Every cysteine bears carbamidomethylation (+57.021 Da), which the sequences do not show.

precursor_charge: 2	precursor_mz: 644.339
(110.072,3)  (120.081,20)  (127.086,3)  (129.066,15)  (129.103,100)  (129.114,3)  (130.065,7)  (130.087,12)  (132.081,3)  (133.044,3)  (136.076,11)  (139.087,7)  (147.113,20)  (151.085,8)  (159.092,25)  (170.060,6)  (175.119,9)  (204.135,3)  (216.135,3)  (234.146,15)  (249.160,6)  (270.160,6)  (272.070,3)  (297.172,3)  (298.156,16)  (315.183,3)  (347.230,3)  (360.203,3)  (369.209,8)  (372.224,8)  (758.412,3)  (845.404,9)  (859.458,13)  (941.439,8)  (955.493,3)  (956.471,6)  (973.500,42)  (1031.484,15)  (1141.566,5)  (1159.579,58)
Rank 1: KWNTFIELSK plus a sodium ion in place of a proton (+21.982 Da), site not determined, fairly high
Protein: Scleritin (I1VRM5); Position in protein: 57-66
Assignments: 129.103 -> y1-H2O, 1159.579 -> y9, 973.500 -> y8, 159.092 -> imm W, 120.081 -> imm F, 147.113 -> y1, 298.156 -> b2-NH3, 234.146 -> y2, 859.458 -> y7, 130.087 -> y1-NH3, 956.471 -> y8-NH3, 1141.566 -> b9, 315.183 -> b2, 216.135 -> y2-H2O, 955.493 -> y8-H2O, 758.412 -> y6, 297.172 -> b2-H2O, 347.230 -> y3

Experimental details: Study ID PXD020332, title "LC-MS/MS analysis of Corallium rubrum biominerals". The sample comes from Corallium rubrum. Hypochlorite-cleaned biominerals decalcified in 4% acetic acid; soluble and insoluble matrices separated, short SDS-PAGE single band, in-gel trypsin digestion; nanoLC C18 40 min gradient, Q Exactive HF, positive DDA top10 HCD. Conditions of this sample: material: sclerites; extract: insoluble organic matrix (acetic acid insoluble); setting: aquarium-cultured colonies, 18 °C seawater. Proteins were cut into peptides with trypsin. Mass spectrometer used: Q Exactive HF.